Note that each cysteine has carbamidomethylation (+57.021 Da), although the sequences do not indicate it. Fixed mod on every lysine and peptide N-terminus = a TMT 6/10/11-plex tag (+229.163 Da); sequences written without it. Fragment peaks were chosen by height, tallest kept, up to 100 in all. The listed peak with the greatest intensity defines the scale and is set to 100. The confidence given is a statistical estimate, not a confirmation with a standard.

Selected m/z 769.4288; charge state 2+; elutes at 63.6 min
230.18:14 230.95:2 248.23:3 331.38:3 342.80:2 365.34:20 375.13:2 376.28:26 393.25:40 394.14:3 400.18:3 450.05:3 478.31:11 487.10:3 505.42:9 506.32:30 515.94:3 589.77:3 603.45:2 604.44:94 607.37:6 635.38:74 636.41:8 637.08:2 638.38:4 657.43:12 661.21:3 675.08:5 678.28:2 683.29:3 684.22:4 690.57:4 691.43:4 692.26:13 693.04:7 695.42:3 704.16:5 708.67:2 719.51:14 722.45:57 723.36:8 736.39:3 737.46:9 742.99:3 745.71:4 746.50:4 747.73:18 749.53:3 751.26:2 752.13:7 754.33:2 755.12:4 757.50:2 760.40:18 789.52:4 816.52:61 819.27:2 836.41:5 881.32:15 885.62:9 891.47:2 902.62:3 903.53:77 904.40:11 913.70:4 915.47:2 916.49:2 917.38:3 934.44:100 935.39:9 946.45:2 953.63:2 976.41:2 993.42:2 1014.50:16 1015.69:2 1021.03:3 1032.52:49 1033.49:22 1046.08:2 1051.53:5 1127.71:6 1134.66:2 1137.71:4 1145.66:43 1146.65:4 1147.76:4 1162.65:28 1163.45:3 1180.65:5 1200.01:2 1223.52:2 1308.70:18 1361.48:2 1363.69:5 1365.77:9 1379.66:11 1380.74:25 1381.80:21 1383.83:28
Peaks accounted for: 934.44 b6; 604.44 y3; 903.53 y6; 635.38 b3; 816.52 y5; 722.45 b4; 1032.52 y7; 1145.66 y8; 393.25 b1; 506.32 b2; 1162.65 b8; 376.28 y1; 365.34 a1; 760.40 precursor-H2O(2+); 1014.50 y7-H2O; 719.51 y4; 478.31 a2; 904.40 y6 isotope; 505.42 y2; 935.39 b6 isotope; 636.41 b3 isotope; 723.36 b4 isotope; 607.37 a3; 1127.71 y8-H2O; 1146.65 y8 isotope; 394.14 b1 isotope; 916.49 b6-H2O
Likeliest peptide: YIESPDVEK
Match probability: 99%
Modified residues: only the fixed ones; Mass error: -0.7 ppm; Intensity explained: 67%; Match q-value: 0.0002; Protein: Transcription initiation factor TFIID subunit 7 (TAF7, Q15545); Position in protein: 156-164; Organism: Homo sapiens; Precursor neutral mass: 1536.843 Da; Order taken from the database: none

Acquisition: Source species: Homo sapiens. Conditions of this sample: fraction: 17. Enzyme: trypsin. MS/MS on Orbitrap Fusion Lumos, fragmentation by CID. Fragment tolerance: 0.5 m/z.